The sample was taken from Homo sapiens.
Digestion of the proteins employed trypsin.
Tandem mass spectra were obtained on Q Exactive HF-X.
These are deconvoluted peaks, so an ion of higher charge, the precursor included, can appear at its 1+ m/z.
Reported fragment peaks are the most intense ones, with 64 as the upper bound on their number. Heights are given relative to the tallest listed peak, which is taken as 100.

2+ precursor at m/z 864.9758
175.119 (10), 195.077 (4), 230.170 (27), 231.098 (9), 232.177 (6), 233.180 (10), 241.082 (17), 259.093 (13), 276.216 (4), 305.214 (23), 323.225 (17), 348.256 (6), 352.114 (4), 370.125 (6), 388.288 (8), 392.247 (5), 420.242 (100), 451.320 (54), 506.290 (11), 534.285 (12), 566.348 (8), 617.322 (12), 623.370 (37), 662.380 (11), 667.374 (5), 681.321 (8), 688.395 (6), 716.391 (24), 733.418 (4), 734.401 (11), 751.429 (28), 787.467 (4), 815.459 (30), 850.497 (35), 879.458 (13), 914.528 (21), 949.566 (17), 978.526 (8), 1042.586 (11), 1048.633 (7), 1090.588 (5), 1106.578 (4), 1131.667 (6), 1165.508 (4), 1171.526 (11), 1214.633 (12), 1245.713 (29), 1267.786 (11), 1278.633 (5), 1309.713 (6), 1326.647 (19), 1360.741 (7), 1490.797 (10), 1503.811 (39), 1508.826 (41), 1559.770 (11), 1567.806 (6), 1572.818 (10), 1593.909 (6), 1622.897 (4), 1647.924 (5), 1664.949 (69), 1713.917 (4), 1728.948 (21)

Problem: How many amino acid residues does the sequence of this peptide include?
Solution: Residue count: 10.

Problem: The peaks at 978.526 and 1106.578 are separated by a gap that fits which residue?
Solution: A residue mass of 128.059, that of glutamine (Q), matches the observed gap of 128.052.

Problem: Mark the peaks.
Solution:
mz,ion
305.214,intact tag
392.247,a1
420.242,b1
451.320,y1
506.290,a2
534.285,b2
566.348,y2
617.322,b3-CH4SO
623.370,y3
681.321,b3
716.391,b4-CH4SO
733.418,y4-H2O
734.401,y4-NH3
751.429,y4
815.459,b5-CH4SO
850.497,y5
879.458,b5
914.528,b6-CH4SO
949.566,y6
978.526,b6
1042.586,b7-CH4SO
1048.633,y7
1106.578,b7
1131.667,y8-CH4SO
1214.633,b9-CH4SO
1245.713,y9-CH4SO
1278.633,b9
1309.713,y9
1728.948,parent

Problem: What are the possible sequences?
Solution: (+304.21)-N(+0.98)NM(+15.99)VVVQGDK(+304.21)
Estimated confidence: almost certain

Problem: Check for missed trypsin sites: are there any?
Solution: Count: 0.